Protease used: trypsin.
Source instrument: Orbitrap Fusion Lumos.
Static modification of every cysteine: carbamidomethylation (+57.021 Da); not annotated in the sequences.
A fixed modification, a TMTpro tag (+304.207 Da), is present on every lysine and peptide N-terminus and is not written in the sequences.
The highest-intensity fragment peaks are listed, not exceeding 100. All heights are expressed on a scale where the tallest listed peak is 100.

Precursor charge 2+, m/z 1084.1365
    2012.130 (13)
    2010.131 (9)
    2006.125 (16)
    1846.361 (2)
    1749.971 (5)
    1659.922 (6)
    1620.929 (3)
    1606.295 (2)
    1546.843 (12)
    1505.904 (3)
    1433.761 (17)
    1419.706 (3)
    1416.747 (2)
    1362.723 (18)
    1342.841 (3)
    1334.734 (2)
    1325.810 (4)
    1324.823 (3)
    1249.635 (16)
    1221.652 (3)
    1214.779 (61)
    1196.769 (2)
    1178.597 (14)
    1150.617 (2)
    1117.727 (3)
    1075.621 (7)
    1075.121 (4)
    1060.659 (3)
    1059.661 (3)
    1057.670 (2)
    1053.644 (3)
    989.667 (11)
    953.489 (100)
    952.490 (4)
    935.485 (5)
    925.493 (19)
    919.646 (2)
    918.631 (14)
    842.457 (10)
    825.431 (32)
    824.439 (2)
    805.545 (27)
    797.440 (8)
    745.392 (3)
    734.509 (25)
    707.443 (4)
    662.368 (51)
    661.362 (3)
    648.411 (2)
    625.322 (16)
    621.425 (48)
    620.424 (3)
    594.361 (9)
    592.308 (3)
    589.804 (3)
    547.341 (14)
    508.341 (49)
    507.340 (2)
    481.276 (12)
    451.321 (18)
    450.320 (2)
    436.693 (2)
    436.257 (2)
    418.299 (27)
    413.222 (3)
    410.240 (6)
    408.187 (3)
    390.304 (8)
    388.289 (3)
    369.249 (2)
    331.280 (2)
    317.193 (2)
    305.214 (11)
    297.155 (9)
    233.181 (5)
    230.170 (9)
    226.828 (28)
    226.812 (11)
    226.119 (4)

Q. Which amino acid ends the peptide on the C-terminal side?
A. Lysine, written K.

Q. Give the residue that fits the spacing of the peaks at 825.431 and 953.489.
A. Peak-to-peak difference 128.058; matches glutamine (Q), residue mass 128.059.

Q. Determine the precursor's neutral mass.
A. Neutral mass: 2166.258 Da; formula: (m/z − 1.00728) × 2.

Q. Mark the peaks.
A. 953.49 b5; 1214.78 y9; 662.37 b3; 508.34 y2; 621.43 y3; 825.43 b4; 418.30 b1; 805.55 y5; 734.51 y4; 925.49 a5; 451.32 y1; 1362.72 b9; 1433.76 b10; 1249.64 b8; 547.34 b2; 918.63 y6; 1178.60 b7; 481.28 internal PQALA; 1546.84 b11; 989.67 y7; 305.21 whole tag; 594.36 internal PQALAI; 297.16 internal PQA; 390.30 a1; 797.44 a4; 1075.62 precursor-NH3++; 410.24 internal PQAL; 1659.92 b12; 935.49 b5-H2O; 1749.97 y13; 1325.81 y10-NH3; 226.12 internal QP; 1075.12 precursor-H2O++; 1342.84 y10; 1505.90 y11; 1117.73 y8; 1620.93 y12; 1334.73 a9; 369.25 internal ALAI

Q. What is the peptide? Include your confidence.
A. IEDYQPQALAILGK [almost certain, 99%]

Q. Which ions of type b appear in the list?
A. b1, b2, b3, b4, b5, b7, b8, b9, b10, b11 and b12.

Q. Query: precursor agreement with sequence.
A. The m/z calculates to 1084.1346, so the error is +1.8 ppm.

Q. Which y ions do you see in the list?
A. y1, y2, y3, y4, y5, y6, y7, y8, y9, y10, y11, y12 and y13.